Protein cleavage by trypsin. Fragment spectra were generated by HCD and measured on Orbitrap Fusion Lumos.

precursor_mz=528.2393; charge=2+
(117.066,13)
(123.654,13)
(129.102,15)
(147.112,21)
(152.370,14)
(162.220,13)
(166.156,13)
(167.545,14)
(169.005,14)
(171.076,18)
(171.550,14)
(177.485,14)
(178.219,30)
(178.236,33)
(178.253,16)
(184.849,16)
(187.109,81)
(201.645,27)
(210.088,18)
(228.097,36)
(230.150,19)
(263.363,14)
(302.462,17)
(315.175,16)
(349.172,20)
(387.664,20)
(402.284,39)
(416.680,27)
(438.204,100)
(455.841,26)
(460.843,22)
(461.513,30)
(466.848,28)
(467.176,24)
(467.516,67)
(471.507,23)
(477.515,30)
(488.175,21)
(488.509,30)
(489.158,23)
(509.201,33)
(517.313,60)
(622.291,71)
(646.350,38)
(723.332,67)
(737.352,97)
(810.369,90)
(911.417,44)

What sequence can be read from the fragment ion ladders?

For the precursor at m/z 528.2393 in charge state 2+, the neutral mass is 1054.464 Da.

y series, reading in from the C-terminus, initial value water plus a proton (19.018):
y1 147.112: +128.094 = K
y3 349.172: +202.060 = a gap, perhaps A + M, or D + S
y4 509.201: +160.029 = C(+57.02)
y5 622.291: +113.090 = L/I
y6 723.332: +101.041 = T
y7 810.369: +87.037 = S
y8 911.417: +101.048 = T
The whole peptide (MH+) lies 144.05 above the last y ion, matching a gap, perhaps G + S

So far the sequence reads <144.05>TSTLC[Carbamidomethyl]<202.060>K, with masses in place of the unread parts. Leu and Ile weigh the same, so both are written L.

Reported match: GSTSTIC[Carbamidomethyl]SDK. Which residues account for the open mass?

The gap of 144.05 is GS, calculated 144.053.
The gap of 202.060 is SD, calculated 202.059.
Its calculated mass is 1054.460 Da, and the precursor gives 1054.464.

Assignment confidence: 99%
Fragment annotation:
a2 117.07
y1-H2O 129.10
y1 147.11
b3-H2O 228.10
y3 349.17
y4 509.20
y5 622.29
y6 723.33
y7 810.37
y8 911.42